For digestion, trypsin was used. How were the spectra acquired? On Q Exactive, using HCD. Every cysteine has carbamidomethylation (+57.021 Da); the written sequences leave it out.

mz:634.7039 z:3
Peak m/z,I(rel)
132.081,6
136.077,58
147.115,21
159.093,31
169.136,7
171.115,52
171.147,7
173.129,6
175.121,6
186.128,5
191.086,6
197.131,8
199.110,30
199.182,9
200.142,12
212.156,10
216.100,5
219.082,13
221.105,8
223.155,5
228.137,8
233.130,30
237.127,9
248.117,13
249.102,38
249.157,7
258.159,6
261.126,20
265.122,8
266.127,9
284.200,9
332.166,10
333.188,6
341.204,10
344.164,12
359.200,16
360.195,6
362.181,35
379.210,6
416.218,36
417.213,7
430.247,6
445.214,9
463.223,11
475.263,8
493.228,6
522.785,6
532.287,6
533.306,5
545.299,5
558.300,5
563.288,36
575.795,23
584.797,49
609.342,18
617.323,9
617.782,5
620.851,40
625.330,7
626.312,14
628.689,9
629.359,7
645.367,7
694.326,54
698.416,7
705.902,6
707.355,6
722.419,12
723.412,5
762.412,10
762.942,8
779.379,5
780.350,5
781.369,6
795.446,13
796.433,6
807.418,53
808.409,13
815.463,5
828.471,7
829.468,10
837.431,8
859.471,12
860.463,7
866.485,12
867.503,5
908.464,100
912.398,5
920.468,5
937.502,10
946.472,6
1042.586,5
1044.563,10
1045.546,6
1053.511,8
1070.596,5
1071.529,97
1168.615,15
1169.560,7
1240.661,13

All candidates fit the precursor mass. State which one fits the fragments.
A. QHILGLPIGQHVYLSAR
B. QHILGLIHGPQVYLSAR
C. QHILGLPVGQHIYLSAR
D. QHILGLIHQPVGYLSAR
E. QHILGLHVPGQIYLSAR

The answer is C. Ion matches (b and y): 8 for A, 8 for B, 13 for C, 8 for D and 9 for E.

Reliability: 99%
What each peak is:
136.077 imm(Y)
175.121 y1
248.117 b2-H2O
249.102 b2-NH3
266.127 b2
284.200 internal ILG
333.188 y3
362.181 b3-NH3
379.210 b3
430.247 y7 2+
475.263 b4-NH3
522.785 y9 2+
532.287 b5-NH3
609.342 y5
620.851 y11 2+
628.689 precursor-H2O 3+
645.367 b6-NH3
705.902 y13 2+
722.419 y6
859.471 y7
1044.563 y9
1240.661 y11